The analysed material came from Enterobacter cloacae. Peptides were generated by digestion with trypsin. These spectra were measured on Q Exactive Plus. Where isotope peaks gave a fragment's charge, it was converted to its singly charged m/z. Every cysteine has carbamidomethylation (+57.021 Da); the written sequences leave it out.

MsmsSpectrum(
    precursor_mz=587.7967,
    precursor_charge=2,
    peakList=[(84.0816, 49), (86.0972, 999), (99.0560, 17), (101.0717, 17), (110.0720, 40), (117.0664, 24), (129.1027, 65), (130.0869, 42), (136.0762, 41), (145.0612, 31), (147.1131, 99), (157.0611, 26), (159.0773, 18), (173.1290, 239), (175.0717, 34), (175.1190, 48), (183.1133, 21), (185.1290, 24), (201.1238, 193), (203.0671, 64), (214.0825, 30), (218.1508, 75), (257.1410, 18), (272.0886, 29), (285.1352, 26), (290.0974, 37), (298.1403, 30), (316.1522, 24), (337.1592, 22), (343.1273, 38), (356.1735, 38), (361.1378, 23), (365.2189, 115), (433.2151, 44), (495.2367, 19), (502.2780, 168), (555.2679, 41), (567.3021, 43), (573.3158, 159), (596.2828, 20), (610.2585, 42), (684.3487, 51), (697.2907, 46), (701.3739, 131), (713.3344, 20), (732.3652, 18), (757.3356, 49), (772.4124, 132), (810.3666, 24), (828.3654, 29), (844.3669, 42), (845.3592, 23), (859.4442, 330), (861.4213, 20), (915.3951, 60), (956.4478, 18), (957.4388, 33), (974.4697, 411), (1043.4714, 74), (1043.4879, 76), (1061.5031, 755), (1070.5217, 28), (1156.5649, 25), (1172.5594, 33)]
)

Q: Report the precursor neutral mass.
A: 1173.579 Da. Working: subtract the proton mass 1.00728 from the m/z, then multiply by 2.

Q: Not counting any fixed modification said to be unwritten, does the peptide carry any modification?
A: Nope.

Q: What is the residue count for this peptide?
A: It contains 11 residues.

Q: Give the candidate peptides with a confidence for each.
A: ISDSAQAHFAK, 99%

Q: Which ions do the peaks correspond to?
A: y1+ = 147.1131 | y2+ = 218.1508 | y3+ = 365.2189 | y4+ = 502.2780 | y5+ = 573.3158 | y6+ = 701.3739 | y7+ = 772.4124 | y8+ = 859.4442 | y9+ = 974.4697 | y10+ = 1061.5031 | b2+ = 201.1238 | b3+ = 316.1522 | b9+ = 957.4388 | y1-H2O+ = 129.1027 | y1-NH3+ = 130.0869 | y6-NH3+ = 684.3487 | y10-H2O+ = 1043.4879 | b2-H2O+ = 183.1133 | b3-H2O+ = 298.1403 | a2+ = 173.1290 | internal-SA = 159.0773 | internal-SD-CO = 175.0717 | internal-SD = 203.0671 | internal-HF-CO = 257.1410 | internal-SDS-H2O = 272.0886 | internal-HF = 285.1352 | internal-SDS = 290.0974 | internal-AHF = 356.1735 | internal-SDSA = 361.1378 | Imm-K-NH3 = 84.0816 | Imm-L/I = 86.0972 | Imm-Q = 101.0717 | Imm-H = 110.0720

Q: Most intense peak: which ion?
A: mz=86.0972; ion=Imm-L/I; description=the immonium ion of leucine or isoleucine

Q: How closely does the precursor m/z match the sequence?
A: The error is +0.9 ppm relative to the theoretical m/z of 587.7962.

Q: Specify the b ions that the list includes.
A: b2, b3 and b9.